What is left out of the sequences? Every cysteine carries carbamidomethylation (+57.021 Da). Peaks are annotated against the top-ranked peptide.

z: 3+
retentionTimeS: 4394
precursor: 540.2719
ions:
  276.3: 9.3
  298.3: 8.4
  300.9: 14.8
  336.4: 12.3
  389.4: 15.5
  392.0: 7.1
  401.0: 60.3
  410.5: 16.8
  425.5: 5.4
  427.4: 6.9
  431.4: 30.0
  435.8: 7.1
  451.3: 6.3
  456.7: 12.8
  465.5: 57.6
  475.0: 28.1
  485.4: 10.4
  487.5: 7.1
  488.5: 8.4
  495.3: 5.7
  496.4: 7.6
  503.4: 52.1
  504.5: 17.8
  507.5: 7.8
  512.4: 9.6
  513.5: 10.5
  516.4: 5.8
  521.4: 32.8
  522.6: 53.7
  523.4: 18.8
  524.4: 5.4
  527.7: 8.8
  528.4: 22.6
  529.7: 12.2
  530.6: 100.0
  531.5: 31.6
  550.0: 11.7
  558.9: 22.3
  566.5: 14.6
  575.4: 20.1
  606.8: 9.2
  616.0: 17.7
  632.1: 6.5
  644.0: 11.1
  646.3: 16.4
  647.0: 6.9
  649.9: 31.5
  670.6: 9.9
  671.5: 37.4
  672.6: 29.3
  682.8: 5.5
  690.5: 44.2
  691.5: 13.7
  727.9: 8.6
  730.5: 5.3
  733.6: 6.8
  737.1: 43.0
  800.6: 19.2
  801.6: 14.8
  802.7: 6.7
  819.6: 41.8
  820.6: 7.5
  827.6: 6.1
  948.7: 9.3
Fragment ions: {"y_2 +EK": 276.3, "y_3 +L": 389.4, "y_4 +V": 488.5, "y_5 +S": 575.4, "y_6 +D": 690.5, "y_7 +E": 819.6, "y_7²⁺": 410.5, "y_8 +E": 948.7, "y_8²⁺": 475.0, "y_10²⁺ +PA": 558.9, "b_4": 503.4, "b_5²⁺ +P": 300.9, "b_6 +A": 671.5, "b_6²⁺": 336.4, "b_7 +E": 800.6, "b_7²⁺": 401.0, "b_8²⁺ +E": 465.5, "b_10²⁺ +DS": 566.5, "b_13²⁺ +VLE": 737.1, "b_4-H2O": 485.4, "b_7-H2O²⁺": 392.0, "b_4 13C": 504.5, "y_6 13C": 691.5, "y_7 13C": 820.6}
Candidate peptides:
1) K(+14.02)CSLPAEEDSVLEK (85%)
Elemental formula: C68H115N17O26S; Explained intensity: 48%; Bonds covered: 10 of 13; Protein's organism: Homo sapiens; Neutral mass: 1617.794 Da

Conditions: The biological source of the sample is Homo sapiens. The sample: material: carotid atherosclerotic plaque tissue; clinical group: carotid atherosclerosis; method: SDS-PAGE in-gel tryptic digest, label-free LC-MS/MS; fraction: gel band 3. The protease here was trypsin. The peptide ions were fragmented by CID. Low-resolution MS/MS; allow 0.5 m/z on fragment masses.